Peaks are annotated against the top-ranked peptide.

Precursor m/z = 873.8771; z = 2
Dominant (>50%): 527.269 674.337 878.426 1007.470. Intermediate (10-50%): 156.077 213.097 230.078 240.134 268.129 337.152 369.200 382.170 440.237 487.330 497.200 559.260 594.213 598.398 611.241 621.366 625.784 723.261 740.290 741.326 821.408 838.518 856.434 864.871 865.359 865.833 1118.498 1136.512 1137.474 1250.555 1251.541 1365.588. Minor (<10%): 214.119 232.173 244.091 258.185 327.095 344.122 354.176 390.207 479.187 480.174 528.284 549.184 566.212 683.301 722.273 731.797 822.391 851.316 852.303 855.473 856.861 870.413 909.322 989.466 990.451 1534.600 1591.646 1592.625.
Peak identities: y1 +H at 156.077; y2 +G at 213.097; y3 +R at 369.200; y4 +A at 440.237; y5 +S at 527.269; y6 +F at 674.337; y7 +F at 821.408; y8 +G at 878.426; y9 +E at 1007.470; y10 +E at 1136.512; y11 +N at 1250.555; y11 2+ at 625.784; y12 +D at 1365.588; y12 2+ at 683.301; b3 +[-17.0265]-QGV at 268.129; b4 +N at 382.170; b5 +D at 497.200; b6 +N at 611.241; b7 +E at 740.290; y9-H2O at 989.466; y9-NH3 at 990.451; y10-H2O at 1118.498; y13-NH3 2+ at 731.797; b5-H2O at 479.187; b5-NH3 at 480.174; b6-NH3 at 594.213; b7-H2O at 722.273; b7-NH3 at 723.261; b8-H2O at 851.316; b8-NH3 at 852.303; b9-NH3 at 909.322; a3 at 240.134; a4 at 354.176; precursor-H2O 2+ at 864.871; precursor-NH3 2+ at 865.359; internal-VN at 214.119; internal-ND at 230.078; internal-NE at 244.091; internal-NDN at 344.122
Candidate: [-17.0265]-QGVNDNEEGFFSARGH (prob. 99%)
PTMs: cyclisation to pyroglutamate on the N-terminus
Molecular formula: C74H103N23O27
Explained intensity: 78%
Cleavages seen: 13 of 15
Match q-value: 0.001
Taxon: Homo sapiens
Residues whose order the peaks leave open: Q1-V3

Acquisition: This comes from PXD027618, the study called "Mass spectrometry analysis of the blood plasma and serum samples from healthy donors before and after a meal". The sample was obtained from Homo sapiens. The peptides were measured without protease digestion. Acquisition instrument: Q Exactive HF.